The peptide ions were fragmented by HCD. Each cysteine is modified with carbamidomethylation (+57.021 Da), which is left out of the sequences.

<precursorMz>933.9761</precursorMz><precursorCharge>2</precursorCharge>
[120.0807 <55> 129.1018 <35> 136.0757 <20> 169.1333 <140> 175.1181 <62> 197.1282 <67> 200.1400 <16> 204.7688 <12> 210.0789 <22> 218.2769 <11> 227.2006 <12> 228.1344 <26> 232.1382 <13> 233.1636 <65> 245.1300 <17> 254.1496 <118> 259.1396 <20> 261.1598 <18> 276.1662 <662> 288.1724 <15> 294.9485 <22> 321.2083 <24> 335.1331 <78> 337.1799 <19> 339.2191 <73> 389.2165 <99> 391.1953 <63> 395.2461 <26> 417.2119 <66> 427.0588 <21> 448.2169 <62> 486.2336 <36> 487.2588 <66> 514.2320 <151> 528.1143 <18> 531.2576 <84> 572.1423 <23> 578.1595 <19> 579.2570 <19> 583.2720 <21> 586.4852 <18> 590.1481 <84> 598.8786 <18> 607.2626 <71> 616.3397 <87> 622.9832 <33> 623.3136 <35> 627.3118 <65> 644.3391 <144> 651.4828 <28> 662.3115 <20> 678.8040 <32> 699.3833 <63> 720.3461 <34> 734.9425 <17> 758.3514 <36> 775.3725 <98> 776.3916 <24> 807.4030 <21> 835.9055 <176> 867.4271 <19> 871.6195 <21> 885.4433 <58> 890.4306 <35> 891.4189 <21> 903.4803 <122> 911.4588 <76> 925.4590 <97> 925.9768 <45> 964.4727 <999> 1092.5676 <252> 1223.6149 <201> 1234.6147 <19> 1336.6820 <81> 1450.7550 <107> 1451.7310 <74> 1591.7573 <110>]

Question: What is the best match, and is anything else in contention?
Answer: PVGYNLMKPFLSEDTR [0.99]

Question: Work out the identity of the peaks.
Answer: 964.4727 [y8], 276.1662 [y2], 1092.5676 [y9], 1223.6149 [y10], 835.9055 [y14++], 514.2320 [b5-NH3], 644.3391 [b6], 169.1333 [a2], 903.4803 [b8], 254.1496 [b3], 1591.7573 [b14], 1450.7550 [y12], 389.2165 [a4], 775.3725 [b7], 925.4590 [parent-NH3++], 531.2576 [b5], 1336.6820 [y11], 335.1331 [int. GYN], 607.2626 [y5], 197.1282 [b2], 417.2119 [b4], 233.1636 [int. FL-CO], 627.3118 [b6-NH3], 391.1953 [y3], 175.1181 [y1], 448.2169 [int. GYNL], 885.4433 [y15++], 120.0807 [F immonium], 758.3514 [b7-NH3], 720.3461 [y6], 228.1344 [int. NL], 807.4030 [y13++], 136.0757 [Y immonium], 259.1396 [y2-NH3], 867.4271 [y7], 261.1598 [int. FL], 245.1300 [int. LM], 200.1400 [int. NL-CO]

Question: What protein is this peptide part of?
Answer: SEC14-like protein 3 (SEC14L3, Q9UDX4), residues 199 to 214.

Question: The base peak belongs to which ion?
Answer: Assignment for m/z 964.4727: y8, i.e. the last 8 residues (PFLSEDTR), charge 1+.